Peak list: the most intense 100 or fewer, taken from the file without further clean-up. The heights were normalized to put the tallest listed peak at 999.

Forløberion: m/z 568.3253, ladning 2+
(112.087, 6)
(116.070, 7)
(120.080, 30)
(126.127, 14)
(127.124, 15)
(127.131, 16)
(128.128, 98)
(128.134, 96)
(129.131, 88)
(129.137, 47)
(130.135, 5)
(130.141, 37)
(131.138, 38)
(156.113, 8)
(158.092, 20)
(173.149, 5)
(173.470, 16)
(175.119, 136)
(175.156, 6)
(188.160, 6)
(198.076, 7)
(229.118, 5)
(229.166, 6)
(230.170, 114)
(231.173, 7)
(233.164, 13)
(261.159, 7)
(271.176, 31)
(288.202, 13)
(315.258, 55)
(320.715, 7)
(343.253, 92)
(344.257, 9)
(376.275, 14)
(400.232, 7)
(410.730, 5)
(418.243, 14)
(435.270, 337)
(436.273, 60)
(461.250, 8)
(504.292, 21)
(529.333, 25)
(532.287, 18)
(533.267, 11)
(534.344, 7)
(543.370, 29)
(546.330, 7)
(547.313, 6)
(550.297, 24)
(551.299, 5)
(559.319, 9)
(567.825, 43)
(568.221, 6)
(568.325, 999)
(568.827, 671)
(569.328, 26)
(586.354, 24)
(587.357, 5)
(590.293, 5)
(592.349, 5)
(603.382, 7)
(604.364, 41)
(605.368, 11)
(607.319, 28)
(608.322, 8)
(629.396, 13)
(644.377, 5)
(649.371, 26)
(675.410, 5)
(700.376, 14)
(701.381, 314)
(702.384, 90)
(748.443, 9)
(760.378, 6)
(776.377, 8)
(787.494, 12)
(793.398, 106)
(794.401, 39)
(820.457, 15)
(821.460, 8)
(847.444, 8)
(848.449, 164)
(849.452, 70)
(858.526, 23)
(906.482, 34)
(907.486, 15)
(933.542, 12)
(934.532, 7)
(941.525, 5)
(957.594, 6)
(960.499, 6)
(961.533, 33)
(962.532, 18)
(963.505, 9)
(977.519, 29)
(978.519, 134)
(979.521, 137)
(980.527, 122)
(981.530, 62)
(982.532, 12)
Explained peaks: 175.12 y1 | 288.20 y2 | 435.27 y3 | 550.30 y4 | 607.32 y5 | 793.40 y6 | 343.25 b1 | 529.33 b2 | 586.35 b3 | 701.38 b4 | 848.45 b5 | 961.53 b6 | 158.09 y1-17 | 271.18 y2-17 | 418.24 y3-17 | 532.29 y4-18 | 533.27 y4-17 | 590.29 y5-17 | 776.38 y6-17 | 315.26 a1 | 820.46 a5 | 933.54 a6 | 559.32 p-18^2+ | 568.33 p^2+ | 233.16 int. FI-28 | 261.16 int. FI | 112.09 R-17 immonium | 120.08 F immonium | 230.17 cleaved tag | 126.13 tag reporter | 127.12 tag reporter | 127.13 tag reporter | 128.13 tag reporter | 128.13 tag reporter | 129.13 tag reporter | 129.14 tag reporter | 130.14 tag reporter | 130.14 tag reporter | 131.14 tag reporter | 231.17 cleaved tag M+1 | 344.26 b1 M+1 | 436.27 y3 M+1 | 551.30 y4 M+1 | 568.83 p^2+ M+1 | 569.33 p^2+ M+2 | 587.36 b3 M+1 | 608.32 y5 M+1 | 702.38 b4 M+1 | 794.40 y6 M+1 | 821.46 a5 M+1 | 849.45 b5 M+1 | 962.53 b6 M+1
Leading candidate: [TMT6plex]-IWGN[Deamidated]FIR
How sure: almost certain, 99%
Chemical formula: C52[13C]4H83N12[15N]O12
Calculated monoisotopic mass: 1134.6389 Da
Share of listed intensity explained: 81%
Cleavages seen: 6 of 6
From protein: Carboxylic ester hydrolase (CTHT_0031800, G0S4V4)
Location: 522-528
Order not shown by the fragments: none

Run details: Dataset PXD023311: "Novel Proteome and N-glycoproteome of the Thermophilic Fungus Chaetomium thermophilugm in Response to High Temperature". The origin of the sample is Thermochaetoides thermophila. Recorded for this sample: strain: CGMCC 3.17990; material: mycelium; medium: CCM medium; time: 3 days growth; temperature: 30, 50 and 55 °C mixed in one TMT set; fraction: 4. Protease used: trypsin. The peptide ions were fragmented by HCD; the mass spectrometer was Q Exactive Plus.